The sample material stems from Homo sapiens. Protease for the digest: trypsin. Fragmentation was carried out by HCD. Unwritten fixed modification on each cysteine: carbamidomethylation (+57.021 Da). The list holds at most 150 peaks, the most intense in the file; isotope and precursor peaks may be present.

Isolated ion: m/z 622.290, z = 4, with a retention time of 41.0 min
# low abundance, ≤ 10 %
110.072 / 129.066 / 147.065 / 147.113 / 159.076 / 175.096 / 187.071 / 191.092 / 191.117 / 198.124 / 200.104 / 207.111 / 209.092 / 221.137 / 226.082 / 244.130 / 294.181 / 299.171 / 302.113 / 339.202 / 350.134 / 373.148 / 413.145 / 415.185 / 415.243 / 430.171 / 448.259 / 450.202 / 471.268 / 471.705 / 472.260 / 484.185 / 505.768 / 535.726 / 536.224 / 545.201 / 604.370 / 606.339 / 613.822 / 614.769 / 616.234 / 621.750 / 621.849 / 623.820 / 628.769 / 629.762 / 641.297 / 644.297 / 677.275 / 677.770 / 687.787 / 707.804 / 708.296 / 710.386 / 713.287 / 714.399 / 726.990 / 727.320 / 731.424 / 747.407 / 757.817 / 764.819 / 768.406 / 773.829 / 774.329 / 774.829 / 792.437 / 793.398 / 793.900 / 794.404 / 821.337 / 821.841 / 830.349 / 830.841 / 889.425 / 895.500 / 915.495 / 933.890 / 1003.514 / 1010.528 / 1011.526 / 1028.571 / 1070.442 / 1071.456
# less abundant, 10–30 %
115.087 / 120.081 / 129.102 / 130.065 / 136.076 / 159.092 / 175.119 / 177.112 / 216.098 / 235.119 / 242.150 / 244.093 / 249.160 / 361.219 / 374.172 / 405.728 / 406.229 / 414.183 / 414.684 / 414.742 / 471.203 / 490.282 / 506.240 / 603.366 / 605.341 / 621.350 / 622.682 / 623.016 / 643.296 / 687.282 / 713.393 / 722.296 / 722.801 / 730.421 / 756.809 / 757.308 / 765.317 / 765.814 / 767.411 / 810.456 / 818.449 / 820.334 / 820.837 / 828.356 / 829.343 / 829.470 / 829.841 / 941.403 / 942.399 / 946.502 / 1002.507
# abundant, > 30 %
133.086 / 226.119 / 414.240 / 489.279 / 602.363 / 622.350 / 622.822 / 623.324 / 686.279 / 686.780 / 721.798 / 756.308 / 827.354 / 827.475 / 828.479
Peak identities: y1 +R = 175.12; y3 +SV = 361.22; y4 +Q = 489.28; y5 +L = 602.36; y6 +Q = 730.42; y7 +P = 827.48; y7^2 = 414.24; b2 +GE = 187.07; b3 +Y = 350.13; b4 +R = 506.24; b5 +H = 643.30; y4-H2O = 471.27; y6-NH3 = 713.39; y7-NH3^2 = 405.73; a2 = 159.08; internal PQL = 339.20; internal WDA = 373.15; internal WNE = 430.17; internal NEWD = 545.20; imm H = 110.07; imm Y = 136.08; imm W = 159.09; y7-NH3^2 isotope = 406.23; y7^2 isotope = 414.74; y7^2 2nd isotope = 415.24; y4 isotope = 490.28; y5 isotope = 603.37; y5 2nd isotope = 604.37; b5 isotope = 644.30; y6-NH3 isotope = 714.40; y6 isotope = 731.42; y7 isotope = 828.48
Shortlist: {"GEYRHWNEWDASQPQLQSVR": "good, 90%"}
Explained intensity: 30%; Bonds covered: 10 of 19; Protein: Beta-crystallin B3 (CRYBB3, P26998); Taxon: Homo sapiens; Residues whose order the peaks leave open: G1-E2, W6-Q13, S18-V19